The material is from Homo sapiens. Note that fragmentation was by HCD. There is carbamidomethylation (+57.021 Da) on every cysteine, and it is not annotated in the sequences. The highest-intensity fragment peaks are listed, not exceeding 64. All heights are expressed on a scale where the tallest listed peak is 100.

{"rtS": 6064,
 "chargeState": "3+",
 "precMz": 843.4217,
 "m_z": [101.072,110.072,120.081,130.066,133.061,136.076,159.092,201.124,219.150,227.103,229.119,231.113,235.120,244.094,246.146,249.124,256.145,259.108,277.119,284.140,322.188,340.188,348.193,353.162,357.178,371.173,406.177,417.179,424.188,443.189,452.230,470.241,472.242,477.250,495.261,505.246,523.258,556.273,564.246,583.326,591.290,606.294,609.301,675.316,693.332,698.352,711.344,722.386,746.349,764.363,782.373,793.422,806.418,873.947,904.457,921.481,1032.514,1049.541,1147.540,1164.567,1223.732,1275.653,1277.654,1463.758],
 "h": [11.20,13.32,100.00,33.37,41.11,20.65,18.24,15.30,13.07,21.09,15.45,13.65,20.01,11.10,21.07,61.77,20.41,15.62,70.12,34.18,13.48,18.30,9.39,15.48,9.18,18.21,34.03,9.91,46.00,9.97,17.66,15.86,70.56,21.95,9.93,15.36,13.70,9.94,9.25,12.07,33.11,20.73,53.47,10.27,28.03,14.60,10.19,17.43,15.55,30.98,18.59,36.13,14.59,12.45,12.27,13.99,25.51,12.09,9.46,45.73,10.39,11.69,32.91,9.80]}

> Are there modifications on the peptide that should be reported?
No, none.

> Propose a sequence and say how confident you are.
EFFVTSAPWSVIDQQAIHPELN, very strong, 99%

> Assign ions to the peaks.
| m/z | ion |
|---|---|
| 133.061 | y1 |
| 246.146 | y2 |
| 472.242 | y4 |
| 609.301 | y5 |
| 722.386 | y6 |
| 793.422 | y7 |
| 921.481 | y8 |
| 1049.541 | y9 |
| 1164.567 | y10 |
| 1277.654 | y11 |
| 1463.758 | y13 |
| 873.947 | y15++ |
| 277.119 | b2 |
| 424.188 | b3 |
| 523.258 | b4 |
| 782.373 | b7 |
| 229.119 | y2-NH3 |
| 357.178 | y3-H2O |
| 591.290 | y5-H2O |
| 904.457 | y8-NH3 |
| 1032.514 | y9-NH3 |
| 1147.540 | y10-NH3 |
| 259.108 | b2-H2O |
| 406.177 | b3-H2O |
| 505.246 | b4-H2O |
| 606.294 | b5-H2O |
| 693.332 | b6-H2O |
| 764.363 | b7-H2O |
| 249.124 | a2 |
| 495.261 | a4 |
| 201.124 | internal VT |
| 227.103 | internal PE |
| 235.120 | internal HP |
| 244.094 | internal DQ |
| 256.145 | internal PW-CO |
| 284.140 | internal PW |
| 322.188 | internal AIH |
| 340.188 | internal PEL |
| 348.193 | internal FVT |
| 353.162 | internal PWS-H2O |
| 371.173 | internal PWS |
| 443.189 | internal DQQA |
| 470.241 | internal PWSV |
| 477.250 | internal IHPE |
| 583.326 | internal PWSVI |
| 698.352 | internal PWSVID |
| 101.072 | Imm-Q |
| 110.072 | Imm-H |
| 120.081 | Imm-F |
| 159.092 | Imm-W |